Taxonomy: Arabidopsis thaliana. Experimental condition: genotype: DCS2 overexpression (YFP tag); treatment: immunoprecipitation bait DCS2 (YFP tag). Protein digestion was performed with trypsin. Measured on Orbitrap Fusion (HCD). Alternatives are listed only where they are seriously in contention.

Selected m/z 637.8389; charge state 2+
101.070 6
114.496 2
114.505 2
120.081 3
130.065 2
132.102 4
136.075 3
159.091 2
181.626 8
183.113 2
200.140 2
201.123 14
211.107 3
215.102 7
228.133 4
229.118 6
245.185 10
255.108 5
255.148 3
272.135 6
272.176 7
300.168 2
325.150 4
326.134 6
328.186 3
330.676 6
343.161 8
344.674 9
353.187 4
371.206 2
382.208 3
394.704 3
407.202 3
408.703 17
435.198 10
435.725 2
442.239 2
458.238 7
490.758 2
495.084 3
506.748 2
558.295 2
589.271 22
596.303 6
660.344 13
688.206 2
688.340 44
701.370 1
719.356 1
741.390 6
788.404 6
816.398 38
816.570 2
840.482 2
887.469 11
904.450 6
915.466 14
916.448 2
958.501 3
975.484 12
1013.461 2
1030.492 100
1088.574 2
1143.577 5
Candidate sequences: {"DRYPGVQVDIL": "confident, 99%"}
Modified residues: none
Monoisotopic mass: 1273.6667 Da
Precursor mass error: -2.7 ppm
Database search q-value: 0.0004
Termini: one end was not made by the enzyme
Order not fixed by the main ion series: D1-R2, P4-G5
Interpreted peaks: 132.102 -> y1, 245.185 -> y2, 840.482 -> y8, 272.135 -> b2, 435.198 -> b3, 589.271 -> b5, 688.340 -> b6, 344.674 -> b6++, 816.398 -> b7, 408.703 -> b7++, 915.466 -> b8, 458.238 -> b8++, 1030.492 -> b9, 1143.577 -> b10, 255.108 -> b2-NH3, 1013.461 -> b9-NH3, 506.748 -> b9-H2O++, 407.202 -> a3, 660.344 -> a6, 788.404 -> a7, 887.469 -> a8, 200.140 -> internal VQ-CO, 201.123 -> internal DI-CO, 215.102 -> internal VD, 228.133 -> internal VQ, 229.118 -> internal DI, 328.186 -> internal VDI, 343.161 -> internal QVD, 382.208 -> internal PGVQ, 596.303 -> internal PGVQVD, 101.070 -> immonium Q, 136.075 -> immonium Y